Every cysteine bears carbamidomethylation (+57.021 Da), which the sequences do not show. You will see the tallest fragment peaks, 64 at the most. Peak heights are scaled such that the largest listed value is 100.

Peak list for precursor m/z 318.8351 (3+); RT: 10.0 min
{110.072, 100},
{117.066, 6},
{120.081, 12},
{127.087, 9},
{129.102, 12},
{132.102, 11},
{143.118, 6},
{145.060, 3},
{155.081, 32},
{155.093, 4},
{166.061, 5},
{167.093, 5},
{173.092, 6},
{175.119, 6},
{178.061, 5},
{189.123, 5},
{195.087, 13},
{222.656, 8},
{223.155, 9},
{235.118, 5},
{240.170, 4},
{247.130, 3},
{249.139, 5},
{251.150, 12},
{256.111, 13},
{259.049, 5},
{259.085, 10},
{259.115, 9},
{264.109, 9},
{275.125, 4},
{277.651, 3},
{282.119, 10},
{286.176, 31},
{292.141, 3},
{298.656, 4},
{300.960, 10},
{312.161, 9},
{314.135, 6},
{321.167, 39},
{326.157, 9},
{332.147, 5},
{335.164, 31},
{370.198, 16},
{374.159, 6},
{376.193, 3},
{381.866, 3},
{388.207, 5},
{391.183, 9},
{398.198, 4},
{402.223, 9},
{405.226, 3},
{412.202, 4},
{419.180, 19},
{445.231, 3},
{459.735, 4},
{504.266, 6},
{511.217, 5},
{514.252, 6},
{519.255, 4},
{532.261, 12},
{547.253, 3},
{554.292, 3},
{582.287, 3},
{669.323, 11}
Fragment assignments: y1 +I 132.102, y2 +G 189.123, y3 +P 286.176, b2 +SG 145.060, b3 +H 282.119, b4 +H 419.180, b5 +I 532.261, b6 +H 669.323, b6²⁺ 335.164, b8²⁺ +PG 412.202, y4-H2O 405.226, b3-H2O 264.109, b5-H2O 514.252, b6-H2O²⁺ 326.157, a2 117.066, a4 391.183, a5 504.266, int PG-CO 127.087, int PG 155.081, int GH-CO 167.093, int GH 195.087, int HI-CO 223.155, int HP 235.118, int HH-CO 247.130, int HI 251.150, int HH 275.125, int HPG 292.141, int GHH 332.147, int HHI 388.207, int GHHI 445.231, imm. H 110.072
Top hit: SGHHIHPGI - 0.99
Elemental formula: C42H63N15O11
Error: +0.3 ppm
Share of listed intensity explained: 62%
Bond coverage: 7 of 8
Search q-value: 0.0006
Specificity: one end was not made by the enzyme
Order not fixed by the main ion series: S1-G2

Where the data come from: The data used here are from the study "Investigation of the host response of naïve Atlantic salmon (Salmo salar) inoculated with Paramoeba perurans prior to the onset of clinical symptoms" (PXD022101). Species sampled: Salmo salar. Experimental condition: material: blood serum. Digestion protease: trypsin. Instrument: Q Exactive, HCD.